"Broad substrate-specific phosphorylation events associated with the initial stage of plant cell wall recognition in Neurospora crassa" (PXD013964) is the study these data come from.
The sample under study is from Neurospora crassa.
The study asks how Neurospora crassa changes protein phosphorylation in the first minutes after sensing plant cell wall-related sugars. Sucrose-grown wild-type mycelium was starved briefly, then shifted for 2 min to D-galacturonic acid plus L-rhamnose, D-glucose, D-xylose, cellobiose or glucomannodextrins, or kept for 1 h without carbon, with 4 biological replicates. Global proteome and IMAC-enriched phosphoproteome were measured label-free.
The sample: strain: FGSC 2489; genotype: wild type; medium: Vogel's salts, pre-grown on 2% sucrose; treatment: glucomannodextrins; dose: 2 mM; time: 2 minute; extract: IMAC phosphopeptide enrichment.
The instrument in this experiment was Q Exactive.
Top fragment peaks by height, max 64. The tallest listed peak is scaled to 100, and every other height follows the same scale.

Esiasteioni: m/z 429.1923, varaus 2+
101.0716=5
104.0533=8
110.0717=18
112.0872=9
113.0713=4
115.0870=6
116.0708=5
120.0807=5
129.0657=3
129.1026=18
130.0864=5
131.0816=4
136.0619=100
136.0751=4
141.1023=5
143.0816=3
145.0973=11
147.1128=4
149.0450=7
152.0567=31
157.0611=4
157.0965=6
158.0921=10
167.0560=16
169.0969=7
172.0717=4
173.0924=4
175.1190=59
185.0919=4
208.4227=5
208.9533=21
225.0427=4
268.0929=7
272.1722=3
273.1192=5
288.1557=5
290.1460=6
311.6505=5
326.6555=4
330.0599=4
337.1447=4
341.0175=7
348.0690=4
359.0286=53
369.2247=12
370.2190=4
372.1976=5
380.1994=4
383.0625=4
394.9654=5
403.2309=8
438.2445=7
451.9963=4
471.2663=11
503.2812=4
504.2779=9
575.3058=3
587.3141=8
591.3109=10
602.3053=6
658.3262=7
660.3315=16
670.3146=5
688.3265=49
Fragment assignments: 112.0872 (imm R-NH3) | 158.0921 (y(1)-NH3) | 169.0969 (b(2)-H3PO4) | 175.1190 (y(1)) | 273.1192 (y(2)-NH3) | 290.1460 (y(2)) | 380.1994 (p-H3PO4++) | 403.2309 (y(3)) | 504.2779 (y(4)) | 591.3109 (y(5)) | 660.3315 (y(6)-H3PO4)
Rank 1: VS[Phospho]STLDR
ID confidence: secure, 99%
Lower-ranked matches: nothing close
Modified residues: phosphorylation on S2 | Calculated mass: 856.3692 Da | Mass error: +1.0 ppm | Intensity explained: 21% | Order taken from the database: V1-S2